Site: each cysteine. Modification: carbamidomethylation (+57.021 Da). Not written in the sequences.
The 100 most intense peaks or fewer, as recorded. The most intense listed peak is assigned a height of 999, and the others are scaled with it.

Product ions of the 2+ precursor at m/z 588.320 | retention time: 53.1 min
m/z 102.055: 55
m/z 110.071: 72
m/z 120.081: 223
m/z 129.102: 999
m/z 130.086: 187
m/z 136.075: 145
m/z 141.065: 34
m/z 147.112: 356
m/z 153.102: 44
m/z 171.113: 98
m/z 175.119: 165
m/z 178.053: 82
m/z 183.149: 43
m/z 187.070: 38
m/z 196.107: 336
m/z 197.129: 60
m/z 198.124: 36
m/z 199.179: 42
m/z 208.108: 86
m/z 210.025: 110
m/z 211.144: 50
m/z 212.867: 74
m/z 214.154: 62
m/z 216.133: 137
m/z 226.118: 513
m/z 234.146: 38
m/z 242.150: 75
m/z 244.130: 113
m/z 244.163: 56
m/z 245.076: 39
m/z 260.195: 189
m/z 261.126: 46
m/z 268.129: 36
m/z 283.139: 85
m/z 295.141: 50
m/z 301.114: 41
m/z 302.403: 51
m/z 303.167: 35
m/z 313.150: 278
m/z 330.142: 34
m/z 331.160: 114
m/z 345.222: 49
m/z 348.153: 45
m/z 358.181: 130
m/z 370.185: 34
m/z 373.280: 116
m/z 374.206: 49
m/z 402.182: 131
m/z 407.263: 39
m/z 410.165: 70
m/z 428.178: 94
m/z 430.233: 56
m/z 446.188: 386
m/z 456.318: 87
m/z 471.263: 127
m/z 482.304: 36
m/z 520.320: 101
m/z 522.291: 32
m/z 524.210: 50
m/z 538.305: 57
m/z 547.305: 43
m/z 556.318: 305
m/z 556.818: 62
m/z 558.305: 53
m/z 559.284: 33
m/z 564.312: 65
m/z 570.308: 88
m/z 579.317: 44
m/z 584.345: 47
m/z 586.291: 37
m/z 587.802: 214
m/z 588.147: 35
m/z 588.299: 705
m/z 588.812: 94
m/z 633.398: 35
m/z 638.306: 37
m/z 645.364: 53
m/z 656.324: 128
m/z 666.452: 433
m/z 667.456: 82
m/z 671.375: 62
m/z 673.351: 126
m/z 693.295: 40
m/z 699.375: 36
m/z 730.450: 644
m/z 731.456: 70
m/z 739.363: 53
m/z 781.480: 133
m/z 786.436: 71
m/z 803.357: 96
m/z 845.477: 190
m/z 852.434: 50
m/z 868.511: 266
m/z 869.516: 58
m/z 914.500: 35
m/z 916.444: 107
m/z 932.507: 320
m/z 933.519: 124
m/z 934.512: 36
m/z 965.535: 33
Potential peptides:
#1 (+27.99)-SKSDPIM(+15.99)LLK | good
Modifications: formylation on the N-terminus and oxidation on M7
Elemental formula: C51H90N12O17S
Explained intensity: 63%
Measured neutral mass: 1174.625 Da
Order taken from the database: S1-K2
Identified fragments: 129.102 -> y1-H2O; 130.086 -> y1-NH3; 147.112 -> y1; 183.149 -> int PI-CO; 211.144 -> int PI; 216.133 -> a2; 226.118 -> b2-H2O; 244.130 -> b2; 260.195 -> y2; 261.126 -> int IM(+15.99); 303.167 -> a3; 313.150 -> b3-H2O; 331.160 -> b3; 358.181 -> int PIM(+15.99); 373.280 -> y3; 374.206 -> int IM(+15.99)L; 402.182 -> b7²⁺; 428.178 -> b4-H2O; 446.188 -> b4; 456.318 -> y4-CH4SO; 471.263 -> int PIM(+15.99)L; 520.320 -> y4; 522.291 -> y9-NH3²⁺; 556.318 -> parent-CH4SO²⁺; 556.818 -> parent-CH4SO²⁺+i; 579.317 -> parent-H2O²⁺; 584.345 -> int PIM(+15.99)LL; 633.398 -> y5; 638.306 -> b6-H2O; 656.324 -> b6; 666.452 -> y6-CH4SO; 667.456 -> y6-CH4SO+i; 730.450 -> y6; 731.456 -> y6+i; 739.363 -> b7-CH4SO; 781.480 -> y7-CH4SO; 803.357 -> b7; 845.477 -> y7; 852.434 -> b8-CH4SO; 868.511 -> y8-CH4SO; 869.516 -> y8-CH4SO+i; 914.500 -> y8-H2O; 916.444 -> b8; 932.507 -> y8; 933.519 -> y8+i; 934.512 -> y8+2i; 965.535 -> b9-CH4SO

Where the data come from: The study's record names Mus musculus and Rattus norvegicus. Sample details: material: brain plasma membrane-enriched fraction; genotype: TRPC1 knockout; treatment: affinity purification with anti-TRPC1 antibodies (1A+1B); extract: solubilised in ComplexioLyte CL-91. Proteins were proteolysed with trypsin.